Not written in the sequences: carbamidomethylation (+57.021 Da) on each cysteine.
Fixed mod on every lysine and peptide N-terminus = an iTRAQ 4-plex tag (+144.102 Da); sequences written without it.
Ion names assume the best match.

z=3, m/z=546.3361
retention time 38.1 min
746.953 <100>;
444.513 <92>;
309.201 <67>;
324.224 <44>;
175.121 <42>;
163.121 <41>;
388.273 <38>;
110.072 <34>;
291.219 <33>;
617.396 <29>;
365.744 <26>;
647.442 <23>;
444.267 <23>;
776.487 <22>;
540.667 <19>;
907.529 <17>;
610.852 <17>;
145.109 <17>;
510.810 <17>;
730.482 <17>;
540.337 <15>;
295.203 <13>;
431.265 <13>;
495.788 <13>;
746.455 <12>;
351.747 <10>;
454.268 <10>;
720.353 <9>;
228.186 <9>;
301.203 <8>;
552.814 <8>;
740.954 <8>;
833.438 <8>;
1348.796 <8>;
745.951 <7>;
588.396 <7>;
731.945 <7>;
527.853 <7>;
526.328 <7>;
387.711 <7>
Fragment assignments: 175.121 -> y1+ +R; 647.442 -> y4+ +SIK; 324.224 -> y4++; 776.487 -> y5+ +E; 907.529 -> y6+ +M; 454.268 -> y6++; 510.810 -> y7++ +I; 610.852 -> y9++ +AE; 617.396 -> b3+ +KAE; 309.201 -> b3++; 730.482 -> b4+ +I; 365.744 -> b4++; 431.265 -> b5++ +M; 495.788 -> b6++ +E; 731.945 -> b9++ +SIK; 540.337 -> precursor-H2O+++; 540.667 -> precursor-NH3+++; 145.109 -> tag ion
Suggested sequence: KAEIMESIKR
Estimated probability: 0.99
Modified residues: only the fixed ones | Formula: C63[13C]9H129N18[15N]3O19S | Intensity explained: 46% | Taxon: Homo sapiens | Measured neutral mass: 1635.986 Da

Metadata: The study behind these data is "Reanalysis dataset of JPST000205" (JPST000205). organism=Homo sapiens. Sample details: strain: HCT116; material: cells; health: colorectal cancer; itraq mix: metastatic clone (116, 117) vs non-metastatic parent clone (114, 115). The protease here was trypsin. Acquisition instrument: LTQ Orbitrap Velos.